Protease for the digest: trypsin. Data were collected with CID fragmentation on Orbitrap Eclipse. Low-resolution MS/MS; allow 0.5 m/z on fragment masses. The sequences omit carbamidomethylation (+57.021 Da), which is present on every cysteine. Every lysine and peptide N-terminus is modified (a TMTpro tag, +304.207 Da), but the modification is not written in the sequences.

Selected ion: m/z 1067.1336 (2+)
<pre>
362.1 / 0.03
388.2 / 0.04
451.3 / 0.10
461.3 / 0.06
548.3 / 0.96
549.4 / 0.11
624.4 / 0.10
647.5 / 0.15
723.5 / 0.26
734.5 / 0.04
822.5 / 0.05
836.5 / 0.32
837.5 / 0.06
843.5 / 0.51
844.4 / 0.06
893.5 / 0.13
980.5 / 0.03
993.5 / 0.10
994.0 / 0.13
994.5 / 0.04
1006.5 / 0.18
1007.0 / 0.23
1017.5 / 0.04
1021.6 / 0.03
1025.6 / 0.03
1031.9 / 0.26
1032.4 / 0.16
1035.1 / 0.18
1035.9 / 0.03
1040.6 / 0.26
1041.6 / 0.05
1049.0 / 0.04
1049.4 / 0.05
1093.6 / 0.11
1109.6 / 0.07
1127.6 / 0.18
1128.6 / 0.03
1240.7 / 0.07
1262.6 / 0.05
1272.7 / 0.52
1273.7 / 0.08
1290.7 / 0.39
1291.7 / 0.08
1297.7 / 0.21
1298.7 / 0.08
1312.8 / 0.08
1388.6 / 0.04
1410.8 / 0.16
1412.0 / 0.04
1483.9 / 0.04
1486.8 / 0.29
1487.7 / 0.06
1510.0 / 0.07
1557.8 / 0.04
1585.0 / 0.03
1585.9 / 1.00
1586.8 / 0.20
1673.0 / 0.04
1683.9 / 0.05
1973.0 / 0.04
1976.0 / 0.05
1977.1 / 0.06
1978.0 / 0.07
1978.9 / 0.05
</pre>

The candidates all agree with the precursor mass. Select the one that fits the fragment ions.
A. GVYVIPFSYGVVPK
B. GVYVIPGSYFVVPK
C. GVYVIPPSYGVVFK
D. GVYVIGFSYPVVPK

The answer is D.

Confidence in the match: 0.99
What each peak is: [(1585.9, "b12"), (548.3, "y2"), (1272.7, "b9-18"), (843.5, "y5"), (1290.7, "b9"), (836.5, "b5"), (1486.8, "b11"), (723.5, "b4"), (1040.6, "b7"), (1297.7, "y9"), (1586.8, "b12+i"), (1127.6, "b8"), (1006.5, "y6"), (1410.8, "y10"), (647.5, "y3"), (893.5, "b6"), (1093.6, "y7"), (549.4, "y2+i"), (624.4, "b3"), (451.3, "y1"), (1298.7, "y9+i"), (1291.7, "b9+i"), (1240.7, "y8"), (1510.0, "y11"), (1109.6, "b8-18"), (461.3, "b2"), (844.4, "y5+i"), (1487.7, "b11+i"), (837.5, "b5+i"), (1041.6, "b7+i"), (1557.8, "a12"), (1673.0, "y12"), (1412.0, "y10+i"), (1128.6, "b8+i"), (362.1, "b1")]